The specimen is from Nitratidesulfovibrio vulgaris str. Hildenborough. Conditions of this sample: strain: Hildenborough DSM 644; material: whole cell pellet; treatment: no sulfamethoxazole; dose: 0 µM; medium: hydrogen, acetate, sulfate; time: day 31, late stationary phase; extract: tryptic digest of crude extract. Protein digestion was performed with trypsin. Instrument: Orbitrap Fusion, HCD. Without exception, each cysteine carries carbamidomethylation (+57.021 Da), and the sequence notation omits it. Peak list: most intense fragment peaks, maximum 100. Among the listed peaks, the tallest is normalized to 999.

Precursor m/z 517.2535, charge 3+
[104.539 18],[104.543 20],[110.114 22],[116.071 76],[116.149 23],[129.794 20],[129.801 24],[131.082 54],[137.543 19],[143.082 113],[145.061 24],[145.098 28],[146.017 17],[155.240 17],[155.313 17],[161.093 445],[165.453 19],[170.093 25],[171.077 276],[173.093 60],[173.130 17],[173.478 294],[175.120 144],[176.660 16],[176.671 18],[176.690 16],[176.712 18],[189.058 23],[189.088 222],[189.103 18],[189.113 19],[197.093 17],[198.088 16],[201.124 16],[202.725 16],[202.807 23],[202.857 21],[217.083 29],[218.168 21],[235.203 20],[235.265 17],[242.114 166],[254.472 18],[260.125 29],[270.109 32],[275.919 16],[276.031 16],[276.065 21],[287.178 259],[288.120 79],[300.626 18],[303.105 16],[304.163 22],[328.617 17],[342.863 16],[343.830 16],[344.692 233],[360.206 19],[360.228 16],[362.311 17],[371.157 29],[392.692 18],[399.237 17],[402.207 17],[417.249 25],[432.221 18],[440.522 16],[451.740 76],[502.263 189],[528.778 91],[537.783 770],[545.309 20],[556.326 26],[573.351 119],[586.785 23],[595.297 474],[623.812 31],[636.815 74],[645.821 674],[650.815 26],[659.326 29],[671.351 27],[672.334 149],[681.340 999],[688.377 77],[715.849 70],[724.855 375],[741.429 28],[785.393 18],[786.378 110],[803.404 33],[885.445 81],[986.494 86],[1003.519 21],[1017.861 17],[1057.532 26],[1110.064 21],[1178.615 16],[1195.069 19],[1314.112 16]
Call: TSATDATVDDLRER [99%]
Share of listed intensity explained: 81%
Bond coverage: 12 of 13
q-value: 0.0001
Observed mass: 1548.739 Da
Residues whose order the peaks leave open: L11-R12
Matched peaks: y12++ = 681.340, y9++ = 537.783, y11++ = 645.821, y10++ = 595.297, a2 = 161.093, y13++ = 724.855, b2-H2O = 171.077, y4++ = 287.178, y5++ = 344.692, b2 = 189.088, y8++ = 502.263, b3-H2O = 242.114, y12-H2O++ = 672.334, y1 = 175.120, y4 = 573.351, y6-NH3 = 786.378, y9-H2O++ = 528.778, y8-NH3 = 986.494, y7-NH3 = 885.445, ATD internal = 288.120, y5 = 688.377, y7++ = 451.740, y11-H2O++ = 636.815, y13-H2O++ = 715.849, AT internal = 173.093, y6 = 803.404, ATD-H2O internal = 270.109, b3 = 260.125, TD internal = 217.083, AT-CO internal = 145.098, y5-NH3 = 671.351, y4-NH3 = 556.326, y9-NH3 = 1057.532, y10-NH3++ = 586.785, y2 = 304.163, y8 = 1003.519, y6-H2O = 785.393, y6++ = 402.207, TV-CO internal = 173.130, LRE internal = 399.237, TV internal = 201.124